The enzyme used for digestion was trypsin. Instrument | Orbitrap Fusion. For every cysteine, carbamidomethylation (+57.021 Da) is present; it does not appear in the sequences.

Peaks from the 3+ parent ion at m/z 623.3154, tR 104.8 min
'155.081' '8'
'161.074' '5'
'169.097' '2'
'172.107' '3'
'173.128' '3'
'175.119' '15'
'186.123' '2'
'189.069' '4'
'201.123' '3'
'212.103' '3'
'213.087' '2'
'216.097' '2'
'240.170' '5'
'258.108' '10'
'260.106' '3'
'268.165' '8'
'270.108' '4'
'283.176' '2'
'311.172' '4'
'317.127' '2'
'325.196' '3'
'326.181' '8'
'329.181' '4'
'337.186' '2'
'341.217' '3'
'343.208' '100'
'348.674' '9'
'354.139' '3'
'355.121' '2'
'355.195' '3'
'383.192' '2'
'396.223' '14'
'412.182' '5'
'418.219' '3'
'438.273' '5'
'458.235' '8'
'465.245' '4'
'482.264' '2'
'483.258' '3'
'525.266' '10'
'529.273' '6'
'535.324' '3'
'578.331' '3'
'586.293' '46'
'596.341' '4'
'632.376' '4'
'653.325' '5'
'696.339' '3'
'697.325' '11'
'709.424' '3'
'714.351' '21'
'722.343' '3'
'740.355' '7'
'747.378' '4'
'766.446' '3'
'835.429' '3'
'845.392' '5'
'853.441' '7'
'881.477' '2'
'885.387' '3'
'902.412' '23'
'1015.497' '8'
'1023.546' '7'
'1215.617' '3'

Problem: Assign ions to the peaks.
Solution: 155.081: internal PG | 161.074: internal GM-CO | 169.097: internal PA | 172.107: y3++ | 173.128: internal SL-CO | 175.119: y1+ | 189.069: internal GM | 201.123: internal SL | 213.087: internal DP | 216.097: internal QS | 258.108: b3+ | 260.106: internal MQ | 268.165: internal PGI | 270.108: internal DPG | 311.172: internal IQS-H2O | 317.127: internal GMQ | 325.196: y3-H2O+ | 326.181: y3-NH3+ | 329.181: internal IQS | 343.208: y3+ | 348.674: y7-H2O++ | 383.192: internal DPGI | 396.223: internal PGIQ | 412.182: b5+ | 458.235: y4+ | 483.258: internal PGIQS | 525.266: b6+ | 529.273: y5+ | 586.293: y6+ | 596.341: internal PGIQSL | 653.325: b7+ | 696.339: y7-H2O+ | 697.325: y7-NH3+ | 714.351: y7+ | 722.343: b8-H2O+ | 740.355: b8+ | 835.429: b9-H2O+ | 845.392: y8+ | 853.441: b9+ | 885.387: y9-NH3+ | 902.412: y9+ | 1015.497: y10+ | 1023.546: b11+ | 1215.617: y12+

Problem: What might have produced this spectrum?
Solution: AADPGIQSLLGMQGADPAR
Estimated probability: 99%
Not ruled out: none

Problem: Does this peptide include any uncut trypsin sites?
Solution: No missed sites.

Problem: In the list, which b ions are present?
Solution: b3, b5, b6, b7, b8, b9 and b11.